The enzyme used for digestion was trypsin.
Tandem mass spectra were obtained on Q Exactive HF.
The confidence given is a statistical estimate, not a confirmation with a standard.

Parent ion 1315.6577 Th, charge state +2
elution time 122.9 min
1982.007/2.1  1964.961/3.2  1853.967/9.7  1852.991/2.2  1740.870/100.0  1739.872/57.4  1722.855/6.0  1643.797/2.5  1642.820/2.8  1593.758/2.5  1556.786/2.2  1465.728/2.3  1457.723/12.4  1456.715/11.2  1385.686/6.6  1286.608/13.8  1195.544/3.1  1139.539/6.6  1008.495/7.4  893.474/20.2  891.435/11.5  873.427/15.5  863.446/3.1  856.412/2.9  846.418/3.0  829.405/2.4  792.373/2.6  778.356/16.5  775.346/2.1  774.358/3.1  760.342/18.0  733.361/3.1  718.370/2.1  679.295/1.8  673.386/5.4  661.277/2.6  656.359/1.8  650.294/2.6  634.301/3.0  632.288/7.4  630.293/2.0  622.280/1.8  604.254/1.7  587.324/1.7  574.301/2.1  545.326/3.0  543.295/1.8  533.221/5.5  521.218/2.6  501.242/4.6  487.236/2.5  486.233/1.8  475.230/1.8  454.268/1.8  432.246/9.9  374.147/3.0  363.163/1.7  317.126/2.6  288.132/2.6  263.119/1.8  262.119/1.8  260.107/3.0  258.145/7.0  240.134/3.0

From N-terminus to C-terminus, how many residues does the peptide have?
It contains 25 residues.

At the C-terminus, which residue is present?
Lysine (K).

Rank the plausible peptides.
VGTFGGMQIPSVAVFMDGYQLGVEK
How sure: confident

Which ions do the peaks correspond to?
240.134 -> b3-H2O, 258.145 -> b3, 260.107 -> int MQ, 262.119 -> int FGG, 317.126 -> int GMQ, 374.147 -> int GGMQ, 432.246 -> y4, 454.268 -> int PSVAV, 501.242 -> b6-H2O, 545.326 -> y5, 632.288 -> b7-H2O, 650.294 -> b7, 656.359 -> y6-NH3, 673.386 -> y6, 760.342 -> b8-H2O, 778.356 -> b8, 863.446 -> a9, 873.427 -> b9-H2O, 891.435 -> b9, 893.474 -> y8, 1008.495 -> y9, 1139.539 -> y10, 1286.608 -> y11, 1385.686 -> y12, 1456.715 -> y13, 1457.723 -> y13 M+1, 1642.820 -> y15, 1722.855 -> y16-NH3, 1739.872 -> y16, 1740.870 -> y16 M+1

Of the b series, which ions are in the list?
b3, b7, b8 and b9.

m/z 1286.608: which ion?
The ion observed at m/z 1286.608 is y11. It represents the last 11 residues (FMDGYQLGVEK), charge 1+.